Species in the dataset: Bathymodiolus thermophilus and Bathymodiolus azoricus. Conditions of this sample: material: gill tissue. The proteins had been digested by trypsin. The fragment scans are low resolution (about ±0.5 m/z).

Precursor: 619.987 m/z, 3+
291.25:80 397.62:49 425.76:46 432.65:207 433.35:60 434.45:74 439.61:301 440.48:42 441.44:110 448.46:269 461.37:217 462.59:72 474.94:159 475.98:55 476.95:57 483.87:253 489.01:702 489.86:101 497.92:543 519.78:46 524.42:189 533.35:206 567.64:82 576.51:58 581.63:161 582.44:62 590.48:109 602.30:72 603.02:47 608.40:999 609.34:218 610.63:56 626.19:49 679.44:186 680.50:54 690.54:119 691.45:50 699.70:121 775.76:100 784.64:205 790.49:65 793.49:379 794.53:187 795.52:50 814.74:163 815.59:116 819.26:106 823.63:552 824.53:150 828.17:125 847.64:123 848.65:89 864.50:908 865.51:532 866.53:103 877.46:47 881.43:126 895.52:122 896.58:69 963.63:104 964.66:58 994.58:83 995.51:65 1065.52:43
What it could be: {"VIDTHNNTVANAFGLSGK": "confident, 99%"}
Explained intensity: 65%; Backbone bonds with an ion: 9 of 17; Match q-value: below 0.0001; Precursor neutral mass: 1856.939 Da
Peak labels: 291.25 -> y3+; 432.65 -> y9++; 448.46 -> b8++; 461.37 -> y5+; 489.01 -> b9-H2O++; 497.92 -> b9++; 608.40 -> y6+; 609.34 -> y6+ isotope; 679.44 -> y7+; 690.54 -> b13-H2O++; 699.70 -> b13++; 784.64 -> b15++; 793.49 -> y8+; 823.63 -> y16++; 828.17 -> b16++; 847.64 -> b17-H2O++; 864.50 -> y9+; 865.51 -> y9+ isotope; 877.46 -> b8-H2O+; 895.52 -> b8+; 896.58 -> b8+ isotope; 963.63 -> y10+; 964.66 -> y10+ isotope; 994.58 -> b9+; 995.51 -> b9+ isotope; 1065.52 -> b10+